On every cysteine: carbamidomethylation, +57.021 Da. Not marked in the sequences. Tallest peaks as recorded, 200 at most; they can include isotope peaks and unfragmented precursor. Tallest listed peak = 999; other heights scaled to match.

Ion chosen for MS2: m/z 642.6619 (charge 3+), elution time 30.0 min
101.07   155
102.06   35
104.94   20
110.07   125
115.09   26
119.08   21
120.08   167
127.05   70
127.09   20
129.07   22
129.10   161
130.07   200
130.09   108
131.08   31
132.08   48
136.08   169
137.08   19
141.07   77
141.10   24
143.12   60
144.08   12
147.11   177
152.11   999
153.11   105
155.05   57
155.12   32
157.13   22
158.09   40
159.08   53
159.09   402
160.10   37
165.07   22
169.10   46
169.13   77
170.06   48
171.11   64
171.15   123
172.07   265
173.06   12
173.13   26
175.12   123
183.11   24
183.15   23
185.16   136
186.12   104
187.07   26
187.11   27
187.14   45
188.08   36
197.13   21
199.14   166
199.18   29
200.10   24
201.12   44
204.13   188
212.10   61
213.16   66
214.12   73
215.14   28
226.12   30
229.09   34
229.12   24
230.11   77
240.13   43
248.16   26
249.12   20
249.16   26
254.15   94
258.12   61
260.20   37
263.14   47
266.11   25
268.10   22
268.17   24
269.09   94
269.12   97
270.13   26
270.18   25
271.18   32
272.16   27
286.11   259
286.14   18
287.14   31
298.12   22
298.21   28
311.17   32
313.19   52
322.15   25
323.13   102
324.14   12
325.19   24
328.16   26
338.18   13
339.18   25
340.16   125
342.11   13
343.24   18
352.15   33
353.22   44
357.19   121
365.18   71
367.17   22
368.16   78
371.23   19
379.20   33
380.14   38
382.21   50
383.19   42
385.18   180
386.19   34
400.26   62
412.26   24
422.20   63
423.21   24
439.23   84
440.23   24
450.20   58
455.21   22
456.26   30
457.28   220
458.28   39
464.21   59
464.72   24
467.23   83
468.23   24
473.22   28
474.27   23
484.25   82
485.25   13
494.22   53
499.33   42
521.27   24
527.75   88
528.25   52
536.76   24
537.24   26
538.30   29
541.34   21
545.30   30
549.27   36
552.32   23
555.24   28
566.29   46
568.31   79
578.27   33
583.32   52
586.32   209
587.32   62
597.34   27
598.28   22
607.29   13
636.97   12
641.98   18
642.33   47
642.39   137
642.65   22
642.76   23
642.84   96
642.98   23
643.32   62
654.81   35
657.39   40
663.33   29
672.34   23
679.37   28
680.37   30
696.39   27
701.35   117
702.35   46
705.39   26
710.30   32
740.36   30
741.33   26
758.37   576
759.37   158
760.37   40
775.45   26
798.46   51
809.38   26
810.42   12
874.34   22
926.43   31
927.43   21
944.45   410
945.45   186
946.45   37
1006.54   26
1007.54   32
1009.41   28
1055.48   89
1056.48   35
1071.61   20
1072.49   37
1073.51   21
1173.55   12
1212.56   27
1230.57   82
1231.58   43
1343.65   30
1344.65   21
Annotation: 101.07: immonium Q, 102.06: immonium E, 129.10: y1-H2O, 130.09: y1-NH3, 131.08: int GT-CO, 141.07: int GT-H2O, 143.12: int LG-CO, 144.08: a2, 147.11: y1, 155.05: b2-NH3, 159.08: int GT, 159.09: immonium W, 160.10: immonium W iso1, 171.11: int LG, 171.15: int VV-CO, 172.07: b2, 173.06: int GD, 185.16: int VL-CO, 186.12: y2-H2O, 187.07: int EG, 187.11: y2-NH3, 199.14: int VV, 204.13: y2, 212.10: int TQ-H2O, 213.16: int VL, 214.12: int NV, 229.09: int NN, 230.11: int TQ, 254.15: int GK(cr), 258.12: a3, 268.10: b3-H2O, 269.09: b3-NH3, 269.12: int GTQ-H2O, 270.13: int GTQ-H2O iso1, 270.18: int VLG, 272.16: int LGT, 286.11: b3, 287.14: int GTQ, 298.21: int VVV, 311.17: int GK(cr)G, 313.19: int NVV, 328.16: int NNV, 357.19: a4, 365.18: int EGK(cr)-H2O, 367.17: b4-H2O, 368.16: b4-NH3, 371.23: int VLGT, 383.19: int EGK(cr), 385.18: b4, 386.19: b4 iso1, 400.26: y3, 412.26: int NVVV, 456.26: a5, 457.28: y4, 458.28: y4 iso1, 464.21: y8-NH3^2, 467.23: b5-NH3, 468.23: b5-NH3 iso1, 484.25: b5, 485.25: b5 iso1, 527.75: y9-H2O^2, 528.25: y9-H2O^2 iso1, 536.76: y9^2, 566.29: b6-NH3, 568.31: y5-H2O, 578.27: y10-H2O^2, 583.32: b6, 586.32: y5, 587.32: y5 iso1, 663.33: y12-H2O^2, 672.34: y12^2, 701.35: y6, 702.35: y6 iso1, 740.36: y7-H2O, 758.37: y7, 759.37: y7 iso1, 944.45: y8, 945.45: y8 iso1, 946.45: y8 iso2, 1055.48: y9-NH3, 1056.48: y9-NH3 iso1, 1173.55: y10, 1212.56: y11-H2O, 1230.57: y11, 1231.58: y11 iso1
Best candidate: GNNVVVLGTQWGDEGK(cr)GK - 0.99
Elemental formula: C84H132N24O28; Matched intensity: 57%; Backbone bonds with an ion: 16 of 17; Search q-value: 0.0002; Organism: Escherichia coli; Order not fixed by the main ion series: G1-N2

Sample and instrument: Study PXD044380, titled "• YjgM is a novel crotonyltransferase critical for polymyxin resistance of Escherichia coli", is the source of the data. This one is from Escherichia coli. Conditions of this sample: material: whole-cell protein; genotype: wild type; extract: crotonyl-lysine peptide enrichment. Protein cleavage by trypsin. How were the spectra acquired? On Q Exactive, using HCD.